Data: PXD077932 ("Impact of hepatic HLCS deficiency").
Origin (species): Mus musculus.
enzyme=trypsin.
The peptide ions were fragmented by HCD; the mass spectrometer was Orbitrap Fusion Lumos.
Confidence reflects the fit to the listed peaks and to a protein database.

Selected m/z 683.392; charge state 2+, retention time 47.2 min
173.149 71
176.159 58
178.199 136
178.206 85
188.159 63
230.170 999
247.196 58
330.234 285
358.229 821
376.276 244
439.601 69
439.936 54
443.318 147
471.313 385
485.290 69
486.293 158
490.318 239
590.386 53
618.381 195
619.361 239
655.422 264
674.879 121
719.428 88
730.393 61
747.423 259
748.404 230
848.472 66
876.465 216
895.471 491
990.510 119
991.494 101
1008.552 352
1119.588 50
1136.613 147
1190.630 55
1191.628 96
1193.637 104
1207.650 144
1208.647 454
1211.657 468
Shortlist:
1) (tmt)-QIFEENK(tmt): 99%
PTMs: a TMT 6/10/11-plex tag on the N-terminus and a TMT 6/10/11-plex tag on K7
Molecular formula: C56[13C]8H102N12[15N]2O18
Theoretical neutral mass: 1364.7706 Da
Intensity explained: 67%
Backbone bonds with an ion: 6 of 6
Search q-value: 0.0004
Protein: Transmembrane protein 208 (Tmem208, Q9CR96)
Residues: 14-20
Order taken from the database: none
Fragment annotation: 230.170 is whole tag, 330.234 is a1, 358.229 is b1, 376.276 is y1, 443.318 is a2, 471.313 is b2, 490.318 is y2, 590.386 is a3, 618.381 is b3, 619.361 is y3, 674.879 is precursor-NH3²⁺, 719.428 is a4, 730.393 is b4-NH3, 747.423 is b4, 748.404 is y4, 848.472 is a5, 876.465 is b5, 895.471 is y5, 990.510 is b6, 1008.552 is y6